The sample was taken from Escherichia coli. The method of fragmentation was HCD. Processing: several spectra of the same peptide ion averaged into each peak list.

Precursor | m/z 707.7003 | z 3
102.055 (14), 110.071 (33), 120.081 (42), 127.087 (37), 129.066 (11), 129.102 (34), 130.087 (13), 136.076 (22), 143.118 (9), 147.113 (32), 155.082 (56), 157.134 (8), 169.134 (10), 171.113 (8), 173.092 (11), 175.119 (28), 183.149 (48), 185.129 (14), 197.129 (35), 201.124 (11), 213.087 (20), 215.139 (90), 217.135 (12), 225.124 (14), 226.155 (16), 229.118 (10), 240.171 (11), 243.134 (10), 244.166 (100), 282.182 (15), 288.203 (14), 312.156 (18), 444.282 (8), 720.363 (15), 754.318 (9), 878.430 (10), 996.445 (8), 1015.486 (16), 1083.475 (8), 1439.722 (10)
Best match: EIGPLATPDVLHW(+31.99)TDSLPK
Confidence: high, 90%
Competing matches: none
Modifications: dioxidation on W13
Formula: C96H149N23O31
Calculated mass: 2120.0790 Da
Bonds covered: 7 of 18
Organism: Escherichia coli
Peaks accounted for:
102.055 14 a1
110.071 33 imm. H
120.081 42 ?
127.087 37 internal GP-CO
129.066 11 ?
129.102 34 y1-H2O
130.087 13 y1-NH3
136.076 22 ?
143.118 9 internal IG-CO
147.113 32 y1
155.082 56 internal GP
157.134 8 internal LA-CO
169.134 10 ?
171.113 8 internal IG
173.092 11 internal AT
175.119 28 ?
183.149 48 ?
185.129 14 internal LA
197.129 35 ?
201.124 11 internal SL
213.087 20 internal PD
215.139 90 a2
217.135 12 ?
225.124 14 b2-H2O
226.155 16 y2-H2O
229.118 10 ?
240.171 11 ?
243.134 10 b2
244.166 100 y2
282.182 15 internal PLA
288.203 14 ?
312.156 18 internal PDV
444.282 8 y4
720.363 15 y12++
754.318 9 ?
878.430 10 y7
996.445 8 ?
1015.486 16 y8
1083.475 8 ?
1439.722 10 y12